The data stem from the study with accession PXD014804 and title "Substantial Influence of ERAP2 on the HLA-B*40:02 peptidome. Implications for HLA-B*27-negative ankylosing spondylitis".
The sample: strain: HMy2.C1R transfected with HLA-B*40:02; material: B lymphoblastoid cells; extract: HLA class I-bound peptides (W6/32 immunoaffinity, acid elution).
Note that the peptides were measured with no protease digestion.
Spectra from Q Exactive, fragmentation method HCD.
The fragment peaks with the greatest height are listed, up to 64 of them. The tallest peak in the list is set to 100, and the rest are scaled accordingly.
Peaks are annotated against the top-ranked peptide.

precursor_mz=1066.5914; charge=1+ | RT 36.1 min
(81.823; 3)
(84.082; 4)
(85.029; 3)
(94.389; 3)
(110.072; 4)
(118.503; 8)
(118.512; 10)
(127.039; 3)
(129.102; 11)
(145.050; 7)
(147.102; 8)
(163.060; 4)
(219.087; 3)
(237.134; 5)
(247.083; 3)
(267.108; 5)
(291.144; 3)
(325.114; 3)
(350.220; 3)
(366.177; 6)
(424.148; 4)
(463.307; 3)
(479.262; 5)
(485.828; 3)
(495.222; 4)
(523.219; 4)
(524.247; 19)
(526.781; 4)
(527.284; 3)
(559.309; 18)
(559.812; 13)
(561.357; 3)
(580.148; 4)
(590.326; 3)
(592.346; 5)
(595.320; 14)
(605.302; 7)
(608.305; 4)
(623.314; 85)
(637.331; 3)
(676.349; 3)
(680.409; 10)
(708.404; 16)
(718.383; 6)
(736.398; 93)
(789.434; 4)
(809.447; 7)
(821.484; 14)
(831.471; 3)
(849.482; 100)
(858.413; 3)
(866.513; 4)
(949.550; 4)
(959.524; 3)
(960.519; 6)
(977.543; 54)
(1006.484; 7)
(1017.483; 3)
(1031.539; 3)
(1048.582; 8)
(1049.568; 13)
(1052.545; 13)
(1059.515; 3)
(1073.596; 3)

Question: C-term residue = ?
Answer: A = alanine.

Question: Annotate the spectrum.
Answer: 680.409 y6 | 809.447 y7 | 524.247 b4 | 623.314 b5 | 736.398 b6 | 849.482 b7 | 977.543 b8 | 605.302 b5-H2O | 718.383 b6-H2O | 831.471 b7-H2O | 959.524 b8-H2O | 960.519 b8-NH3 | 595.320 a5 | 708.404 a6 | 821.484 a7 | 949.550 a8 | 1048.582 precursor-H2O | 1049.568 precursor-NH3 | 237.134 int HV | 267.108 int EH | 350.220 int HVI | 366.177 int EHV | 479.262 int EHVI | 495.222 int EEHV | 84.082 immonium K-NH3 | 110.072 immonium H

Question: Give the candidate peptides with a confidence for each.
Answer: KEEHVIIQA (secure)

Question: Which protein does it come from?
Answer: HLA class II histocompatibility antigen, DR alpha chain (HLA-DRA, P01903), residues 27 to 35.